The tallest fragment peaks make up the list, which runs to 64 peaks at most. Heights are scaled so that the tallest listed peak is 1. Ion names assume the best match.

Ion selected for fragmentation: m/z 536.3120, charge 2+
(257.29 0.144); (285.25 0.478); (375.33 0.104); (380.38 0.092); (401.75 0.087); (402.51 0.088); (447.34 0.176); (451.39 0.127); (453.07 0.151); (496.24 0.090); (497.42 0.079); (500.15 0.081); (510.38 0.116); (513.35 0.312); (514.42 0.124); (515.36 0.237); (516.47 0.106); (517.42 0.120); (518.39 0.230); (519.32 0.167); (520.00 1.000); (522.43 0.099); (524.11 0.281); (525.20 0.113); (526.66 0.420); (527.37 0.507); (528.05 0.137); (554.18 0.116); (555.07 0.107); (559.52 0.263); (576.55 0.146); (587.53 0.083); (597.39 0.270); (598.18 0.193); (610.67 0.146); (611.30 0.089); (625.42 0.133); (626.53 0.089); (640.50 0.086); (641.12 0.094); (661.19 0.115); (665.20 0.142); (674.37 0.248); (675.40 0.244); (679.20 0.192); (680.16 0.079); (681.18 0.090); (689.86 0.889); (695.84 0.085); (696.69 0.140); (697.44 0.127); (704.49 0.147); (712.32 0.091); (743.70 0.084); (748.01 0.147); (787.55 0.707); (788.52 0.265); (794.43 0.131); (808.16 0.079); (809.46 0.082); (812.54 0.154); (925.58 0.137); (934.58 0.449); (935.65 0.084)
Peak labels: 559.52: y5, 674.37: y6, 787.55: y7, 934.58: y8, 285.25: b2, 513.35: b4, 812.54: b7, 925.58: b8, 380.38: b3-18, 257.29: a2 or b4^2+, 527.37: prec-18^2+, 514.42: b4 13C, 788.52: y7 13C, 935.65: y8 13C
Candidates, best first:
  HFLDVSIIK (prob. 0.90)
PTMs: none
Precursor error: -2.8 ppm
Explained intensity: 32%
Precursor neutral mass: 1070.609 Da
Stretches of unproven order: V5-I7

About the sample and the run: The sample analysed here came from Magallana gigas. Experimental condition: material: gill mitochondria. The enzyme used for digestion was trypsin. Fragmentation method: CID. Expect fragment mass errors of up to 0.5 m/z.